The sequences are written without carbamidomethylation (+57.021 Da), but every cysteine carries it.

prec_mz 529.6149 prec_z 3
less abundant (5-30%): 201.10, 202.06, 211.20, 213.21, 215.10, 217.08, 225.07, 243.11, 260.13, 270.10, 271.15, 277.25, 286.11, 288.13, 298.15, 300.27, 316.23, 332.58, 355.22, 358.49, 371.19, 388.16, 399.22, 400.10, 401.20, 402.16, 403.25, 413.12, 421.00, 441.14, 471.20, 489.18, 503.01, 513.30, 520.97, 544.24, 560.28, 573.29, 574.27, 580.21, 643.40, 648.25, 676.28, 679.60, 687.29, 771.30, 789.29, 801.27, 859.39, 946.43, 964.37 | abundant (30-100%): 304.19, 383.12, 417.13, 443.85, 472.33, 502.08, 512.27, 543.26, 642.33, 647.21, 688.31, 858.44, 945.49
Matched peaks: 286.11 [y2-NH3], 502.08 [y10²⁺], 543.26 [b12²⁺ or y5-NH3], 560.28 [y5], 647.21 [y6], 648.25 [y6+i], 687.29 [y13²⁺]
Call: AAAPSWSGLVSGTVQR [0.90]
Modified residues: none
Chemical formula: C69H111N21O22
Monoisotopic mass: 1585.8213 Da
Mass error: +1.0 ppm
Species: Bacillus subtilis
Measured neutral mass: 1585.823 Da

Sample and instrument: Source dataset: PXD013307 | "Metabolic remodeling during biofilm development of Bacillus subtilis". The sample is from Bacillus subtilis subsp. subtilis NCIB 3610 = ATCC 6051 = DSM 10. Sample conditions: strain: NCIB 3610; material: pellicle biofilm cells; time: 28 h. Protease for the digest: trypsin. How were the ions fragmented? By HCD. Fragment m/z values are accurate only to about 0.5.